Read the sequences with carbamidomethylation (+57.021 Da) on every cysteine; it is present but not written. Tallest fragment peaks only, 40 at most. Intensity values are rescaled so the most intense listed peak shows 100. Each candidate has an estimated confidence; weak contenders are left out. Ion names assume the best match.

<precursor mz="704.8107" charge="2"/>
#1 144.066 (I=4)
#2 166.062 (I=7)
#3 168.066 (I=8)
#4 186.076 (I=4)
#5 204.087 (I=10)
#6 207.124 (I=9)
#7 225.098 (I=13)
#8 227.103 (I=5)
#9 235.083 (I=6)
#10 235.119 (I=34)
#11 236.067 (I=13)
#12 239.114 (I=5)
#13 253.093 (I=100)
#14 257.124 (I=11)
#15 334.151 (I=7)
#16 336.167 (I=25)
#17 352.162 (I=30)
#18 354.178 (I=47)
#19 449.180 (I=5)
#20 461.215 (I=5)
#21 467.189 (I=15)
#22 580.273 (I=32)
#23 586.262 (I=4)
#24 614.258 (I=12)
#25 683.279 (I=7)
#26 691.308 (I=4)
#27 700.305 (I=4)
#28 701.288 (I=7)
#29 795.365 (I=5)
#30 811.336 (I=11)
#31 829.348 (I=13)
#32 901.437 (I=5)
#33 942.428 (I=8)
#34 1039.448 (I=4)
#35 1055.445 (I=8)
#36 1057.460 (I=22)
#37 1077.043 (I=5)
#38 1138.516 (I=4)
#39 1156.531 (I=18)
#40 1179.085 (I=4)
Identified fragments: [(207.124, "internal-PH-CO"), (225.098, "a2"), (227.103, "internal-PE"), (235.083, "b2-H2O"), (235.119, "internal-PH"), (239.114, "y2-H2O"), (253.093, "b2"), (257.124, "y2"), (334.151, "b3-H2O"), (336.167, "y3-H2O"), (352.162, "b3"), (354.178, "y3"), (449.180, "b4-H2O"), (461.215, "internal-PEPH"), (467.189, "b4"), (580.273, "y5"), (586.262, "a5"), (614.258, "b5"), (683.279, "b6-H2O"), (691.308, "y6-NH3"), (701.288, "b6"), (795.365, "y7"), (811.336, "b7-H2O"), (829.348, "b7"), (942.428, "y8"), (1039.448, "y9-H2O"), (1055.445, "b9"), (1057.460, "y9"), (1138.516, "y10-H2O"), (1156.531, "y10")]
First choice: DHVDFSQPEPHT (confidence 0.99)
Elemental formula: C61H85N17O22
Cleavages seen: 8 of 11
Protein match: Semaphorin-7A (Sema7a, Q9QUR8)
Residues: 62-73
Species: Mus musculus
Measured neutral mass: 1407.607 Da
Order not fixed by the main ion series: D1-H2, P8-E9, H11-T12

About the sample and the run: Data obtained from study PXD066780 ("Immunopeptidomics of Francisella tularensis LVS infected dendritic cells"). The study identifies MHC class II peptides from Francisella tularensis presented by mouse bone marrow-derived dendritic cells infected with the LVS strain or its dsbA deletion mutant, with lipopolysaccharide-stimulated uninfected cells as controls. It also compares the proteomes of in vitro cultured LVS and LVS dsbA mutant bacteria by label-free quantitation. The spectra come from peptides that were not subjected to protease digestion. What were the spectra measured on? Q Exactive.